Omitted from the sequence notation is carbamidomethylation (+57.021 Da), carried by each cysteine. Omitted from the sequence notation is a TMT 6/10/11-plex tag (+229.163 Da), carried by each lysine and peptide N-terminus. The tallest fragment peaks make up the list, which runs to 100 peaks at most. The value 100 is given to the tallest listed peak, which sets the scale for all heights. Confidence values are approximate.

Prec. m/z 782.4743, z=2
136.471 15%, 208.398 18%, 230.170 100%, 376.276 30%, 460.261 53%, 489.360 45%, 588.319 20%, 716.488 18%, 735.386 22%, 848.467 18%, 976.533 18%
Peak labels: 376.276 = y(1), 489.360 = y(2), 716.488 = y(4), 460.261 = b(2), 588.319 = b(3), 735.386 = b(4), 848.467 = b(5), 976.533 = b(6), 230.170 = intact tag
Best match: TEQFIQVIK (confidence 0.99)
PTMs: only the fixed ones | Molecular formula: C67[13C]8H124N14[15N]2O19 | Intensity explained: 91% | Cleavages seen: 7 of 8 | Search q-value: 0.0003 | Neutral mass: 1562.934 Da | Stretches of unproven order: T1-E2

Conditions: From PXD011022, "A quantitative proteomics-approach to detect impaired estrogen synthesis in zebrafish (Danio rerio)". Species sampled: Danio rerio. Peptides were generated by digestion with trypsin. MS instrument: Q Exactive.